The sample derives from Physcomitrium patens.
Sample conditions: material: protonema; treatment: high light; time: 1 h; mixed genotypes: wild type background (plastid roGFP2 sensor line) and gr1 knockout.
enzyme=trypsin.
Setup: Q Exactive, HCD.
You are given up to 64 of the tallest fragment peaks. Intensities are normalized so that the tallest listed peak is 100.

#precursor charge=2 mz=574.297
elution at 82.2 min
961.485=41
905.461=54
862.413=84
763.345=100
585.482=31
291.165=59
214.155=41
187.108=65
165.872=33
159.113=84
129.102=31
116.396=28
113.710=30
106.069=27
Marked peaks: y3 +SGK 291.165, y7 763.345, y8 +V 862.413, y9 +V 961.485, b2 +VS 187.108, y1-H2O 129.102, a2 159.113
Possible identities:
  VSVVEDDISGK [high, 90%]
Chemical formula: C48H82N12O20
Explained intensity: 66%
Bond coverage: 4 of 10
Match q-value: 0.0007
Precursor neutral mass: 1146.579 Da
Order not shown by the fragments: V1-S2, E5-I8, S9-K11